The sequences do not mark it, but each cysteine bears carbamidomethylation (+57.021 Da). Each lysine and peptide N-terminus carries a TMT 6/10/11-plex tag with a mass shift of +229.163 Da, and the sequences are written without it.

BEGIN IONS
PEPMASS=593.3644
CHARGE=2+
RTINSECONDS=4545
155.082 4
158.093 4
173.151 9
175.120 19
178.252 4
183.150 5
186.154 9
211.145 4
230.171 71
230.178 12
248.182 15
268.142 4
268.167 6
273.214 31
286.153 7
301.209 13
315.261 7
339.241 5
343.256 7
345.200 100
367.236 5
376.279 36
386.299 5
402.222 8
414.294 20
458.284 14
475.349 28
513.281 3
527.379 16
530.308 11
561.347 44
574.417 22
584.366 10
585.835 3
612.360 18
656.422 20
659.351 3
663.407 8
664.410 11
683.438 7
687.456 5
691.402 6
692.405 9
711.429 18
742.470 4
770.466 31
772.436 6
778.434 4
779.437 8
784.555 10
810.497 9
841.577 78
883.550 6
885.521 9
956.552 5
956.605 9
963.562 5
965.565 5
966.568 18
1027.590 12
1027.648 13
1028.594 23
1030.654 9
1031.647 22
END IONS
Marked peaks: 175.12 (y1 +R), 530.31 (y4 +NIQ), 659.35 (y5 +E), 772.44 (y6 +I), 885.52 (y7 +L), 301.21 (b1 +A), 414.29 (b2 +L), 527.38 (b3 +I), 656.42 (b4 +E), 770.47 (b5 +N), 883.55 (b6 +I), 158.09 (y1-NH3), 286.15 (y2-NH3), 513.28 (y4-NH3), 273.21 (a1), 386.30 (a2), 742.47 (a5), 584.37 (precursor-H2O++), 230.17 (intact tag)
Ranked matches:
1. ALIENIQR (confidence 99%)
Precursor mass error: +5.3 ppm
Share of listed intensity explained: 30%
Backbone bonds with an ion: 7 of 7
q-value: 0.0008
Protein: ParB-like partition protein (Dhaf_4953, B8G0K9)
Taxon: Desulfitobacterium hafniense
Observed mass: 1184.714 Da
Order not fixed by the main ion series: none

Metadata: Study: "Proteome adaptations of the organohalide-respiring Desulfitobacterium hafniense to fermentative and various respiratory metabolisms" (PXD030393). Sample organism: Desulfitobacterium hafniense DCB-2. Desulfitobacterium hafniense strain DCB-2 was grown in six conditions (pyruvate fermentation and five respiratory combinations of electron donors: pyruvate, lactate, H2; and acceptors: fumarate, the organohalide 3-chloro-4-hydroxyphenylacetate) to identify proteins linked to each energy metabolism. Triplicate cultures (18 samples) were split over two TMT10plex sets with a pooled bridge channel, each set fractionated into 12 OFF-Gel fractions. Sample details: strain: DCB-2; material: cells; extract: OFF-Gel peptide fraction; fraction: 06. Protease used: trypsin. The peptide ions were fragmented by HCD; the mass spectrometer was Orbitrap Fusion Lumos.